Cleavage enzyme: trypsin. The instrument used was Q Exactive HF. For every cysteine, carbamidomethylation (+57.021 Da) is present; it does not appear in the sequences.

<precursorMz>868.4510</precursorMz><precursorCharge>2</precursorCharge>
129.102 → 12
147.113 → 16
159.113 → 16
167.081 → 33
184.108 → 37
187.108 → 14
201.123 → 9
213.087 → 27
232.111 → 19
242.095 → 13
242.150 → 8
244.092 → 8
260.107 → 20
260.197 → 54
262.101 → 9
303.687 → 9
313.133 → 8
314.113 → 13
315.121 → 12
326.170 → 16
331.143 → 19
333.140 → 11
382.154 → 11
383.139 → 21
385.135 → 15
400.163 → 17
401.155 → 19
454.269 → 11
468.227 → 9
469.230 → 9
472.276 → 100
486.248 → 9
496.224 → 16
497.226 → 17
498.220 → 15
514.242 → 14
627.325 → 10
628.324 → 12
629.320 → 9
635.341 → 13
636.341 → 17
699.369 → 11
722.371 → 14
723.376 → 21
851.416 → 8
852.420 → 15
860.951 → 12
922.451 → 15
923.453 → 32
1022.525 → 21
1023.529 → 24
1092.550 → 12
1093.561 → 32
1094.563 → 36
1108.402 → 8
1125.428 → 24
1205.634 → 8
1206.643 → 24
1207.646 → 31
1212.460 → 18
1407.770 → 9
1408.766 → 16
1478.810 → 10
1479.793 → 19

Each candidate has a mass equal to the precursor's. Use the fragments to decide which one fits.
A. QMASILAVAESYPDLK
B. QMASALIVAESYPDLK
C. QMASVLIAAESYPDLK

A, sequence QMASILAVAESYPDLK. Matched b and y ions per candidate: 11 for A, 9 for B and 9 for C.

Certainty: 99%
Interpreted peaks: [(147.113, "y1"), (260.197, "y2"), (472.276, "y4"), (635.341, "y5"), (722.371, "y6"), (851.416, "y7"), (922.451, "y8"), (1092.550, "y10"), (1205.634, "y11"), (260.107, "b2"), (331.143, "b3"), (129.102, "y1-18"), (454.269, "y4-18"), (242.095, "b2-18"), (313.133, "b3-18"), (314.113, "b3-17"), (400.163, "b4-18"), (232.111, "a2"), (242.150, "internal AVA"), (326.170, "internal PDL")]